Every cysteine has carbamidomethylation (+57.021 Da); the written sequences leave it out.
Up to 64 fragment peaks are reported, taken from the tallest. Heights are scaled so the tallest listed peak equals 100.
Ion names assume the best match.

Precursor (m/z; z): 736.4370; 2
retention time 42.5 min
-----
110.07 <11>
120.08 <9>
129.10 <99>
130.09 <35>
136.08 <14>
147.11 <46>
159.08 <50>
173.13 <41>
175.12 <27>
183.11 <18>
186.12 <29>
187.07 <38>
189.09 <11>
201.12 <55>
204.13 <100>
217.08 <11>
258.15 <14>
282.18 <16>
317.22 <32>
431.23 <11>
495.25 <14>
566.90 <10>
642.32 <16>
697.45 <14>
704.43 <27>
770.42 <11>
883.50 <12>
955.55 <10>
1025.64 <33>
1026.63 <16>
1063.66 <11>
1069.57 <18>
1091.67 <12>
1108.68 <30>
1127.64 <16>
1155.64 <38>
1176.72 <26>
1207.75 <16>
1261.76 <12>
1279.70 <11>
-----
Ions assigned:
m/z 147.11: y1
m/z 204.13: y2
m/z 317.22: y3
m/z 1025.64: y10
m/z 201.12: b2
m/z 129.10: y1-18
m/z 130.09: y1-17
m/z 186.12: y2-18
m/z 1108.68: y11-64
m/z 1207.75: y12-64
m/z 183.11: b2-18
m/z 282.18: b3-18
m/z 1261.76: b13-64
m/z 173.13: a2
m/z 704.43: p-64(2+)
Best hit: VTVM(+15.99)TARPGILIGK - 90%
Modified residues: oxidation on M4
Elemental formula: C65H118N18O18S
Source protein: Small ribosomal subunit protein uS3 (rpsC, A0A1I7NCT6)
Residues: 66-79
Measured neutral mass: 1470.859 Da
Order not fixed by the main ion series: V1-T2, V3-M4, T5-L11

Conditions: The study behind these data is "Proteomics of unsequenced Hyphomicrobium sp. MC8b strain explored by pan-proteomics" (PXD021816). Species sampled: Hyphomicrobium sp. MC8b. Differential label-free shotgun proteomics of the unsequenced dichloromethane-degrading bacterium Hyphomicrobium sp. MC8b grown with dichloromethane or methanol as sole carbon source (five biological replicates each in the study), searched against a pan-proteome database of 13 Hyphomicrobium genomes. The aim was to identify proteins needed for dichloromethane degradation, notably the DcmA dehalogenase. The sample: strain: MC8b; material: cells; medium: mineral minimal medium; time: exponential phase; genome: PRJEB40967. The peptides result from digestion with trypsin. The experiment used Q Exactive HF as its mass spectrometer.